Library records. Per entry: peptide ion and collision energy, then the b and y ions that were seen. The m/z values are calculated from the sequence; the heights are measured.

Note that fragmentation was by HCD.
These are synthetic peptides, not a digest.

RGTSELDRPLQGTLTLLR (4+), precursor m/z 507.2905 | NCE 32
158.092|2 [b3^2]
175.119|15 [y1]
201.147|2 [y3^2]
251.671|6 [y4^2]
266.130|1 [b5^2]
288.203|22 [y2]
305.826|1 [b8^3]
308.213|2 [y5^2]
315.178|3 [b3]
401.287|34 [y3]
402.210|9 [b4]
418.558|2 [b11^3]
437.565|2 [b12^3]
458.236|16 [b8^2]
471.248|3 [b13^3]
499.303|1 [y13^3]
502.335|100 [y4]
506.762|5 [b9^2]
531.252|31 [b5]
542.625|3 [b15^3]
563.304|63 [b10^2]
615.419|37 [y5]
627.333|35 [b11^2]
634.396|2 [y11^2]
644.336|2 [b6]
655.844|47 [b12^2]
691.909|8 [y12^2]
706.368|40 [b13^2]
716.466|5 [y6]
748.451|6 [y13^2]
759.363|6 [b7]
762.910|10 [b14^2]
773.488|19 [y7]
813.434|2 [b15^2]

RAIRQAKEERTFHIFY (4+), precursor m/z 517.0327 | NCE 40
182.081|24 [y1]
249.169|6 [b4^2]
313.198|2 [b5^2]
329.150|16 [y2]
341.230|1 [b3]
348.717|1 [b6^2]
412.764|3 [b7^2]
413.574|2 [b10^3]
447.257|4 [b11^3]
477.286|6 [b8^2]
496.279|12 [b12^3]
541.966|100 [b13^3]
579.660|7 [b14^3]
743.916|7 [b12^2]
812.445|6 [b13^2]

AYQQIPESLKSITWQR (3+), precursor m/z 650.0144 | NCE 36
175.119|12 [y1]
235.108|16 [b2]
303.178|3 [y2]
352.198|9 [y5^2]
363.166|9 [b3]
459.761|7 [y7^2]
489.257|9 [y3]
559.819|14 [y9^2]
590.305|29 [y4]
624.341|13 [y10^2]
672.867|100 [y11^2]
703.389|15 [y5]
729.409|12 [y12^2]
790.421|68 [y6]
918.516|36 [y7]
1031.600|9 [y8]
1118.632|16 [y9]
1247.674|9 [y10]
1344.727|49 [y11]

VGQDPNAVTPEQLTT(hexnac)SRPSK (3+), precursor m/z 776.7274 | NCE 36
147.113|3 [y1]
157.097|25 [b2]
234.145|2 [y2]
285.156|56 [b3]
331.198|28 [y3]
400.183|100 [b4]
487.299|17 [y4]
497.235|49 [b5]
574.331|30 [y5]
611.278|14 [b6]
682.315|54 [b7]
781.384|35 [b8]
878.458|12 [y6]
882.432|26 [b9]
979.505|25 [y7]
1092.589|12 [y8]
1220.648|5 [y9]
1349.670|3 [b13]
1446.743|33 [y11]
1547.791|9 [y12]

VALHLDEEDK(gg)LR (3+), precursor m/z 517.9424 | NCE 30
171.113|40 [b2]
175.119|23 [y1]
265.674|3 [y3^2]
288.203|48 [y2]
323.188|8 [y4^2]
389.708|5 [b7^2]
421.256|16 [b4]
509.744|4 [y7^2]
530.341|33 [y3]
534.340|8 [b5]
566.286|6 [y8^2]
634.815|86 [y9^2]
645.368|59 [y4]
649.367|23 [b6]
689.354|5 [b11^2]
691.357|48 [y10^2]
726.876|100 [y11^2]
774.410|24 [y5]
778.409|28 [b7]
903.453|13 [y6]
907.452|11 [b8]
1018.480|35 [y7]
1022.479|5 [b9]
1131.564|36 [y8]

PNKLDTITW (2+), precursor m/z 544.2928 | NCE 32
205.097|87 [y1]
212.103|13 [b2]
306.145|100 [y2]
335.182|3 [b6^2]
340.198|21 [b3]
391.724|3 [b7^2]
442.248|6 [b8^2]
453.282|16 [b4]
568.309|18 [b5]
669.357|27 [b6]
782.441|31 [b7]
876.483|3 [y7]
883.488|17 [b8]
990.525|5 [y8]